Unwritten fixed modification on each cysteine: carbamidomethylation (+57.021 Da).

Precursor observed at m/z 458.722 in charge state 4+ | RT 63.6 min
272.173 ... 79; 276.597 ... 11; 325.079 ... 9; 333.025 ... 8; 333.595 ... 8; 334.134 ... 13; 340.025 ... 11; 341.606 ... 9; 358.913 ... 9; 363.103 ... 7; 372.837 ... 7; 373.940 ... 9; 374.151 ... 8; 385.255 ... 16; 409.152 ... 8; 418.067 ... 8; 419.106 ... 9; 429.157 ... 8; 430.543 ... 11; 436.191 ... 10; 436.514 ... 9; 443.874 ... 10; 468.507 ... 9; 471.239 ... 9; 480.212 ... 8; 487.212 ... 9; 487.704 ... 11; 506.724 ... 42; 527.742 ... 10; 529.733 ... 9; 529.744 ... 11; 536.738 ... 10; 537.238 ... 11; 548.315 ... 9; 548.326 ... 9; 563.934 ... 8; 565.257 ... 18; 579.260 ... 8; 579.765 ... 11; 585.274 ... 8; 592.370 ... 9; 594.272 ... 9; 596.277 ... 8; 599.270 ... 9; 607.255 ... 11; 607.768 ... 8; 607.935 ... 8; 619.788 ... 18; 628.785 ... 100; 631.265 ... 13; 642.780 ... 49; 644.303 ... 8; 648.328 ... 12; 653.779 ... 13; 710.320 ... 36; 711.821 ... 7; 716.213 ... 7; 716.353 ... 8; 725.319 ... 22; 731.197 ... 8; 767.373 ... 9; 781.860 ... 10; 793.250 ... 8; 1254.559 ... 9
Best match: LPCIYLVDSGGAYLPR plus a calcium ion in place of two protons (+37.947 Da), site not determined (prob. 40%); or other (prob. 60%)
Matched peaks: [(272.173, "y2+"), (385.255, "y3+"), (548.315, "y4+"), (487.212, "y9++"), (536.738, "y10++"), (527.742, "y10-H2O++"), (537.238, "y10++ isotope")]

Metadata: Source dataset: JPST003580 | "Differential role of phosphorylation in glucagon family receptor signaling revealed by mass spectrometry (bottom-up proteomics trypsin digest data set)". Sample source (organism): Homo sapiens. Experimental condition: strain: FreeStyle 293-F; material: cells; treatment: biotinylated GCGR antagonist; dose: 1 µM; time: 10 min. The digestion used trypsin.